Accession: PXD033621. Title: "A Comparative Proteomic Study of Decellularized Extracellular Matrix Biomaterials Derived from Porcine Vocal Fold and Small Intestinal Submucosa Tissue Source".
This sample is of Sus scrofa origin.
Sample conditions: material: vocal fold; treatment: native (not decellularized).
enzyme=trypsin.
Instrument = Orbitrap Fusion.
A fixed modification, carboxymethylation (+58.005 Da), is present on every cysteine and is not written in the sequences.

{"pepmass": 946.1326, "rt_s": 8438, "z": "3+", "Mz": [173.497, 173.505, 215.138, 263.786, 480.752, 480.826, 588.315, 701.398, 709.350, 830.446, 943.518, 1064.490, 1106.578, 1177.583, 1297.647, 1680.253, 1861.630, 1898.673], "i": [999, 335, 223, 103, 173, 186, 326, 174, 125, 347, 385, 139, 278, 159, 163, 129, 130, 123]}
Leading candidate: EIPLDKEMQDAFQNAYLELGGLGER
Confidence: fairly confident, 90%
Runners-up: none
Mods: none
Chemical formula: C124H194N32O42S
Monoisotopic mass: 2835.3749 Da
Mass error: +0.4 ppm
Share of listed intensity explained: 45%
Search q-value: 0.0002
Order not fixed by the main ion series: E1-I2, P3-F12, Q13-A15, G20-R25
Peak identities:
y6: 588.32
y7 +L: 701.40
y8 +E: 830.45
y9 +L: 943.52
y10 +Y: 1106.58
y23(2+): 1297.65
b12(2+): 709.35
a2: 215.14